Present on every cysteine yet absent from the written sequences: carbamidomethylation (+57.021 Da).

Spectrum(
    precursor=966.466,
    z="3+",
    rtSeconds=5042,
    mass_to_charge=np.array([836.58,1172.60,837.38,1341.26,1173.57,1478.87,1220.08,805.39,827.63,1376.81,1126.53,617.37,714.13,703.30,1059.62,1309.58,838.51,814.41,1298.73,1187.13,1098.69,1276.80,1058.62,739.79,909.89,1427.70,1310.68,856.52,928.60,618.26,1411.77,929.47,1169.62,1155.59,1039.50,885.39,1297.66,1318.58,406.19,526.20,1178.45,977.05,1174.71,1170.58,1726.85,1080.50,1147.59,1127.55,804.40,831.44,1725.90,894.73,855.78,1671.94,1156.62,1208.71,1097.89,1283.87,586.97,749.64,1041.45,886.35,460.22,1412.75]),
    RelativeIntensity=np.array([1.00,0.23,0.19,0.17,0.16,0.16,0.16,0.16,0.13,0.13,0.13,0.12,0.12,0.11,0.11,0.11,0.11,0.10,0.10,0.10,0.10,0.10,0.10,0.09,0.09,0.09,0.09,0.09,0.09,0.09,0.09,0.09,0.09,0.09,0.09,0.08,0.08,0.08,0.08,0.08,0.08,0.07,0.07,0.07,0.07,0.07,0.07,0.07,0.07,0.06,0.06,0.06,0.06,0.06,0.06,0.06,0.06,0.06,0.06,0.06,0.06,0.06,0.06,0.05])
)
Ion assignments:
* 460.22 = y4
* 703.30 = y6
* 831.44 = y7
* 1058.62 = y9
* 1172.60 = y10
* 586.97 = y10^2
* 526.20 = b5
* 885.39 = b8
* 1169.62 = b11
* 1297.66 = b12
* 714.13 = b13^2
* 749.64 = b14^2
* 1725.90 = b16
* 977.05 = b18^2
* 1097.89 = b20^2
* 1041.45 = y9-NH3
* 1039.50 = b10-NH3
* 886.35 = b8+i
* 1170.58 = b11+i
* 1173.57 = y10+i
* 1726.85 = b16+i
Best hit: LSNPNPFDGNIQEAEVNLNQNEIEAK
Reliability: 0.90
Modified residues: none
Monoisotopic mass: 2896.3839 Da
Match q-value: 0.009
Order taken from the database: L1-N5, P6-D8, G9-I11, E15-V16, N21-E22, I23-K26

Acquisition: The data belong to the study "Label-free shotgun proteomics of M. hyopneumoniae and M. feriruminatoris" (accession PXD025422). Species in the dataset: Mesomycoplasma hyopneumoniae 232 and Mycoplasma feriruminatoris. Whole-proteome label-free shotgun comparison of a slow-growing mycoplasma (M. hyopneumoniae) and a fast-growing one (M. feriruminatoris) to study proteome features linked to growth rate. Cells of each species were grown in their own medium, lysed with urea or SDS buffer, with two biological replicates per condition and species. Recorded for this sample: strain: 232; material: cells; medium: Hayflick medium without glucose with 0.5% sodium pyruvate; time: 48 h growth. Proteins were cut into peptides with trypsin. Measured on LTQ Orbitrap Velos (CID). Expect fragment mass errors of up to 0.5 m/z.